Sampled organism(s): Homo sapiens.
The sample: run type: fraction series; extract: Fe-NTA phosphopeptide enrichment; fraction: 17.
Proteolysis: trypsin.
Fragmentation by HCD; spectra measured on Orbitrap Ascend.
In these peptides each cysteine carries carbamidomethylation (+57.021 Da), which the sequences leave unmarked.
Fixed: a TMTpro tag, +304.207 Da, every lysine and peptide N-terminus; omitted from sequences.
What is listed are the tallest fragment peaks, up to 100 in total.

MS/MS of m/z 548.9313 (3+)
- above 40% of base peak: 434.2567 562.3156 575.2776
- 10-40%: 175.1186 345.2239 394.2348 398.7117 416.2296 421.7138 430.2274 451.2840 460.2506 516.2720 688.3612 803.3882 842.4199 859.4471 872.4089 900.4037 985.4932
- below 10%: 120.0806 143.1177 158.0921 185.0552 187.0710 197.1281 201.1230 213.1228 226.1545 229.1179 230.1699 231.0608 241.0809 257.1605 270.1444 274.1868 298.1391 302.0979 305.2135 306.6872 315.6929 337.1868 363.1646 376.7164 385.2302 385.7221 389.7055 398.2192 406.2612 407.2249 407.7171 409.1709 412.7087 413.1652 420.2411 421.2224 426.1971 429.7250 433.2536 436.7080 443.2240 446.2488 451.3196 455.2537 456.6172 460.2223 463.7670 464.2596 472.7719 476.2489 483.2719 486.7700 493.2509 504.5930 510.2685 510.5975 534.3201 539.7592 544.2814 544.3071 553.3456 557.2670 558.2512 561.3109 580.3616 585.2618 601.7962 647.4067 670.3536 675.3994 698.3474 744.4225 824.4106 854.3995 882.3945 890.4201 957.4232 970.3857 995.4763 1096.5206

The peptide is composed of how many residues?
11 amino acid residues.

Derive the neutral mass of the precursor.
It is 1643.772 Da, since (m/z − 1.00728) × 3 gives that value.

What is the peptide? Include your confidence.
EQIS[Phospho]DIDDAVR
ID confidence: 99%
Competing matches: n/a

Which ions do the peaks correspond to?
158.0921 y1-NH3, 175.1186 y1, 187.0710 internal DA, 201.1230 internal DI-CO, 229.1179 internal DI, 231.0608 internal DD, 257.1605 y2-NH3, 274.1868 y2, 302.0979 internal DDA, 305.2135 tag ion, 345.2239 y3, 406.2612 a1, 434.2567 b1, 436.7080 y8-H3PO4 2+, 443.2240 y4-NH3, 460.2506 y4, 493.2509 y9-H3PO4 2+, 516.2720 precursor-H3PO4 3+, 534.3201 a2, 544.3071 b2-H2O, 557.2670 y5-H2O, 558.2512 y5-NH3, 562.3156 b2, 575.2776 y5, 647.4067 a3, 670.3536 y6-H2O, 675.3994 b3, 688.3612 y6, 744.4225 b4-H3PO4, 803.3882 y7, 859.4471 b5-H3PO4, 872.4089 y8-H3PO4, 957.4232 b5, 970.3857 y8, 985.4932 y9-H3PO4

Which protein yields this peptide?
Activated RNA polymerase II transcriptional coactivator p15 (SUB1, P53999), residues 115 to 125.

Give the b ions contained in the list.
b1, b2, b3 and b5.

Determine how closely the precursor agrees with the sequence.
The calculated m/z equals 548.9316; accordingly, the error equals -0.5 ppm.